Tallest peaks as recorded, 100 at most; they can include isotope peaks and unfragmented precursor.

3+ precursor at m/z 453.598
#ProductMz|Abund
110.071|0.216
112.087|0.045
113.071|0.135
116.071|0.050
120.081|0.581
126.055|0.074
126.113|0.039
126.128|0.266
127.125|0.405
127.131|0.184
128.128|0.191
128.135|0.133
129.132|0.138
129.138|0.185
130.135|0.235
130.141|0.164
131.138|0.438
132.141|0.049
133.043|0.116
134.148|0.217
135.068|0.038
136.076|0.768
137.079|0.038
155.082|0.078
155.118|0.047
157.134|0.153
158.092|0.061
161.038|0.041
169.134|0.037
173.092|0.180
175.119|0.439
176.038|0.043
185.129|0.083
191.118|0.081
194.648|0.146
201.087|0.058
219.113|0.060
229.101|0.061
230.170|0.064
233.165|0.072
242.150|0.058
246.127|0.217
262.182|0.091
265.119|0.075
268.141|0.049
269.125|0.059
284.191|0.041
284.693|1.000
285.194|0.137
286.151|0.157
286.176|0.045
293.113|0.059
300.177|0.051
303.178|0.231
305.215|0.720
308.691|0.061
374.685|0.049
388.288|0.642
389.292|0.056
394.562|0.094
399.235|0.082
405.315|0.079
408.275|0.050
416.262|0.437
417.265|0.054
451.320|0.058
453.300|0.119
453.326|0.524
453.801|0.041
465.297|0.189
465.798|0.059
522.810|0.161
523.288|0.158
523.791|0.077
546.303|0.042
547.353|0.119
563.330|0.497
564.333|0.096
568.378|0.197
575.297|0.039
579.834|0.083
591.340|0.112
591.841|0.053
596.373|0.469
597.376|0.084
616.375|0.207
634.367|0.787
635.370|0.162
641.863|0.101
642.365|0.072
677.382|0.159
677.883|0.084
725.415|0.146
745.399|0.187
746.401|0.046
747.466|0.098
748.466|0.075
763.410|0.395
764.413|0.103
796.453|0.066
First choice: K[TMTpro]YEAFLQR
Reliability: good, 95%
Next best: none
Modifications: a TMTpro tag on K1 | Formula: C57[13C]7H100N14[15N]2O16 | Organism: Mus musculus | Measured neutral mass: 1357.772 Da | Order not shown by the fragments: K1-Y2
Fragment assignments: imm. R-NH3 (112.087) | imm. F (120.081) | reporter (126.128) | reporter (127.125) | reporter (127.131) | reporter (128.128) | reporter (128.135) | reporter (129.132) | reporter (129.138) | reporter (130.135) | reporter (130.141) | reporter (131.138) | reporter (132.141) | reporter (134.148) | imm. Y (136.076) | imm. Y M+1 (137.079) | y1-NH3 (158.092) | int. EA-CO (173.092) | y1 (175.119) | int. AF-CO (191.118) | int. EA (201.087) | int. AF (219.113) | int. LQ (242.150) | int. YE-CO (265.119) | y2-NH3 (286.151) | int. YE (293.113) | y2 (303.178) | intact tag (305.215) | y3-NH3 (399.235) | a1 (405.315) | y3 (416.262) | y3 M+1 (417.265) | y4-NH3 (546.303) | y4 (563.330) | y4 M+1 (564.333) | a2 (568.378) | b2 (596.373) | b2 M+1 (597.376) | y5 (634.367) | y5 M+1 (635.370) | b3 (725.415) | y6-H2O (745.399) | y6-H2O M+1 (746.401) | y6 (763.410) | y6 M+1 (764.413) | b4 (796.453)

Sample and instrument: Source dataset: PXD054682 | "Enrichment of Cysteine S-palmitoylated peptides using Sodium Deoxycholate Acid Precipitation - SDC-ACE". Species in the dataset: Acyrthosiphon pisum and Mus musculus. Recorded for this sample: material: tissue membrane protein fraction (pooled TMT mix of six tissues); tmt channels: kidney, heart, brain, liver, brown adipose tissue, white adipose tissue (2 replicates each), tissue mixture; extract: SDC-ACE enriched de-palmitoylated peptides; method: TMTpro labelling, high pH RP fractionation, Orbitrap Exploris 480, HCD; fraction: high pH fraction 05. The enzyme used for digestion was trypsin. Acquired with HCD fragmentation.